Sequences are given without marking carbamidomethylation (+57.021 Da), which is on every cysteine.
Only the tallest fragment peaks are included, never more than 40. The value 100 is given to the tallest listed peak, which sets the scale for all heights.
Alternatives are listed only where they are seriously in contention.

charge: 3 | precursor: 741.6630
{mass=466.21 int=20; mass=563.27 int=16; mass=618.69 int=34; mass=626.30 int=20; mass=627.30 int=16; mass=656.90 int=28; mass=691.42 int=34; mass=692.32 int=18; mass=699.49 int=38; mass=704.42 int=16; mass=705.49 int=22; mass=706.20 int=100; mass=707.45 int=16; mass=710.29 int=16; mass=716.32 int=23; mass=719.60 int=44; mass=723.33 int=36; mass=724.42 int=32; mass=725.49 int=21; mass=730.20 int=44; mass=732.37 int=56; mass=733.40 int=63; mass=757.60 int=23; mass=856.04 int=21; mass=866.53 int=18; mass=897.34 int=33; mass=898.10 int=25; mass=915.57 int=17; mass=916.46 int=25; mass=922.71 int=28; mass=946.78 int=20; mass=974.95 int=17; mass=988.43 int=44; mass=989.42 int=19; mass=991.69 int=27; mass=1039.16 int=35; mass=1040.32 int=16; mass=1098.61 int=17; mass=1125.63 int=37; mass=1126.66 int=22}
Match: [Acetyl]-TERFDCHHCNESLYGKK
ID confidence: near certain
PTMs: acetylation on the N-terminus | Formula: C93H139N29O31S2 | Monoisotopic mass: 2221.9633 Da | Matched intensity: 29% | Cleavages seen: 6 of 16 | Protein: Four and a half LIM domains protein 2 (Fhl2, O70433) | Species: Mus musculus | Neutral mass: 2221.967 Da | Stretches of unproven order: T1-D5, C6-H7, C9-Y14
Interpreted peaks: 563.27 b8^2; 618.69 y10^2; 691.42 b5; 692.32 b5+i; 856.04 b13-18^2; 946.78 b14^2; 974.95 b15^2; 988.43 b7; 989.42 b7+i; 1039.16 b16^2; 1098.61 y9; 1125.63 b8; 1126.66 b8+i

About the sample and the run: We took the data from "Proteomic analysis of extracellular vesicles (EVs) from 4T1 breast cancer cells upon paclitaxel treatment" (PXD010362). Sample from Mus musculus. The sample: strain: 4T1; material: extracellular vesicles; treatment: paclitaxel; time: 72 h; medium: EV-depleted medium with 5% FBS. Instrument used: LTQ Orbitrap Elite. Low-resolution MS/MS; allow 0.5 m/z on fragment masses.